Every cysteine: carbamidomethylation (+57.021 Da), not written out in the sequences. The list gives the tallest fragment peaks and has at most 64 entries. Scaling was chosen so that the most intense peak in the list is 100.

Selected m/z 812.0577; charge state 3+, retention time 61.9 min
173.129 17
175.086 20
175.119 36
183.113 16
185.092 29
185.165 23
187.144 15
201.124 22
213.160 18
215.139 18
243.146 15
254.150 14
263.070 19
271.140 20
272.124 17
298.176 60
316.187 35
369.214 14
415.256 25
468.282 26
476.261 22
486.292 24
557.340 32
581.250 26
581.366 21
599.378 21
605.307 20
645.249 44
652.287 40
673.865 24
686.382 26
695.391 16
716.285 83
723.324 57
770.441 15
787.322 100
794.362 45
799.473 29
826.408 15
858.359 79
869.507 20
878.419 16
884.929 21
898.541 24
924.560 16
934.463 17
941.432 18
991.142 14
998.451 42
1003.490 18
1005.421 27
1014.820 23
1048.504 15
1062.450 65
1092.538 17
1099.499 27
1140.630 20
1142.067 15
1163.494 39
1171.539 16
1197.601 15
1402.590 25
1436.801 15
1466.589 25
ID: TTLVALGGGVVGDMTGFAAACYM[+15.9949]R
ID confidence: firm
Close rivals: -
Modified residues: oxidation on M23
Elemental formula: C104H168N28O33S3
Theoretical neutral mass: 2433.1491 Da
Error: +0.9 ppm
Share of listed intensity explained: 68%
Backbone bonds with an ion: 16 of 23
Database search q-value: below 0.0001
Protein: 3-dehydroquinate synthase (aroB, Q0K669)
Measured neutral mass: 2433.151 Da
Annotated peaks: {"175.12": "y1", "185.09": "b2-H2O", "185.17": "internal LV-CO", "187.14": "internal TL-CO", "213.16": "internal LV", "215.14": "internal TL", "271.14": "internal GGGV", "272.12": "internal VGD", "298.18": "b3-H2O", "316.19": "b3", "415.26": "b4", "468.28": "b5-H2O", "486.29": "b5", "581.25": "y4-CH4SO", "581.37": "b6-H2O", "599.38": "b6", "645.25": "y4", "652.29": "y5-CH4SO", "716.29": "y5", "723.32": "y6-CH4SO", "770.44": "b9", "787.32": "y6", "794.36": "y7-CH4SO", "858.36": "y7", "869.51": "b10", "941.43": "y8-CH4SO", "998.45": "y9-CH4SO", "1005.42": "y8", "1062.45": "y9", "1099.50": "y10-CH4SO", "1140.63": "b13", "1163.49": "y10", "1402.59": "y13-CH4SO", "1466.59": "y13"}

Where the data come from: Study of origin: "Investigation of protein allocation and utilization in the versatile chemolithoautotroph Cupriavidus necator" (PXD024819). Sample: Cupriavidus necator H16. Sample details: strain: H16 (DSM 428); genome: GCA_000009285.2; material: whole cells; setting: chemostat steady state; medium: minimal medium, ammonium limitation (fructose carbon source); dilution rate: 0.25 per hour. The enzyme used for digestion was trypsin. The fragmentation method was HCD, and the measurements were made on Q Exactive HF.